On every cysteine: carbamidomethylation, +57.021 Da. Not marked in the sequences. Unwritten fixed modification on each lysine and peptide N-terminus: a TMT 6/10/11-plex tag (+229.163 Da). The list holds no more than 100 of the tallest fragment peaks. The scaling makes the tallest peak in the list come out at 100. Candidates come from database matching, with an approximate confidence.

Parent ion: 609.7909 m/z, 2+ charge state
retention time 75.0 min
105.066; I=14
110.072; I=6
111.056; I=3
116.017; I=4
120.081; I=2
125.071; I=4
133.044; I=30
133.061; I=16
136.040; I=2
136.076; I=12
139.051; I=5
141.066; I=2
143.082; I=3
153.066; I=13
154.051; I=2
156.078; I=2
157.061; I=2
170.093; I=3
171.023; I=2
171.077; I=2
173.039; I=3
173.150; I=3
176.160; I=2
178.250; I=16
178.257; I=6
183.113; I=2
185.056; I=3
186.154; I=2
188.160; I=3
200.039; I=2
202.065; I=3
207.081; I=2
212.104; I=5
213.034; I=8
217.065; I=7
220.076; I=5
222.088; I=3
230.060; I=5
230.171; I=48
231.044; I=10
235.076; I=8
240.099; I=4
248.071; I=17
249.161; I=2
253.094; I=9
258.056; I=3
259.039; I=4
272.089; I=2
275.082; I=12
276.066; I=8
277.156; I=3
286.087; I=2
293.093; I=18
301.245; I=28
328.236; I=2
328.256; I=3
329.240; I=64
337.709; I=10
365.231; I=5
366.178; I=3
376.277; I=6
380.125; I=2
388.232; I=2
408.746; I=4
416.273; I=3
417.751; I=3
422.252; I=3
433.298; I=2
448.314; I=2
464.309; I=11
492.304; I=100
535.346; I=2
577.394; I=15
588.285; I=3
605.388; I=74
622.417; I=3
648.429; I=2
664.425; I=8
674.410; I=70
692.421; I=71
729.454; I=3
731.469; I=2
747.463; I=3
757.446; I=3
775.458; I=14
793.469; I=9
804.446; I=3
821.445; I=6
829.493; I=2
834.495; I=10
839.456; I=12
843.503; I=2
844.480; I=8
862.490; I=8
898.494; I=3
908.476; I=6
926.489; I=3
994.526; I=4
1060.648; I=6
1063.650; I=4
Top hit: VYLSM[Oxidation]SCN - very high
Mods: oxidation on M5; Error: +4.0 ppm; Matched intensity: 71%; Bond coverage: 7 of 7; Organism: Desulfitobacterium hafniense
Assignments:
* 133.06 = y1
* 293.09 = y2
* 380.13 = y3
* 329.24 = b1
* 492.30 = b2
* 605.39 = b3
* 692.42 = b4
* 839.46 = b5
* 926.49 = b6
* 275.08 = y2-18
* 276.07 = y2-17
* 674.41 = b4-18
* 775.46 = b5-64
* 821.45 = b5-18
* 862.49 = b6-64
* 908.48 = b6-18
* 301.25 = a1
* 464.31 = a2
* 577.39 = a3
* 664.43 = a4
* 898.49 = a6
* 207.08 = int. SM[Oxidation]-28
* 217.07 = int. SM[Oxidation]-18
* 220.08 = int. SC-28
* 230.06 = int. SC-18
* 235.08 = int. SM[Oxidation]
* 248.07 = int. SC
* 249.16 = int. YL-28
* 277.16 = int. YL
* 133.04 = immonium C(cam)
* 136.08 = immonium Y
* 230.17 = cleaved tag

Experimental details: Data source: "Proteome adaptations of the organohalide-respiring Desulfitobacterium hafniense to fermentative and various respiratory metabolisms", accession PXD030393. The sample derives from Desulfitobacterium hafniense DCB-2. Cell pellets sonicated, SDS-solubilised, FASP digestion with Lys-C/trypsin, TMT10plex labelling, pooled, OFF-Gel fractionation into 12 fractions; nano RP C18 LC on Orbitrap Fusion Lumos, top-speed DDA with HCD. Experimental condition: strain: DCB-2; material: cells; extract: OFF-Gel peptide fraction; fraction: 04. Digestion of the proteins employed trypsin. How were the spectra acquired? On Orbitrap Fusion Lumos, using HCD.